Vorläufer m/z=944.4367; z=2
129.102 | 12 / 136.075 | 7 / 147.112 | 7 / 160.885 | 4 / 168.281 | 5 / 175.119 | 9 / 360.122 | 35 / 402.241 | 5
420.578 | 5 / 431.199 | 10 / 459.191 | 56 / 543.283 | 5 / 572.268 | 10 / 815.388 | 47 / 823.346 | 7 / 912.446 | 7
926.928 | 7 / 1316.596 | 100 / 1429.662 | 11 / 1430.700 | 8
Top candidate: DPM(+15.99)VIPSTTDPEDEGLR
Est. probability: 0.90
Molecular formula: C78H126N20O32S
Precursor mass error: +1.1 ppm
Order not fixed by the main ion series: D1-M3, P6-D10, P11-L16
Matched peaks: 1316.60 is y(12) | 459.19 is b(4) | 815.39 is y(7) | 360.12 is b(3) | 175.12 is y(1)

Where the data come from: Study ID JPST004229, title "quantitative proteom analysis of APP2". Species of origin: Arabidopsis thaliana. Cleavage enzyme: trypsin. These are HCD spectra acquired on Orbitrap Exploris 480.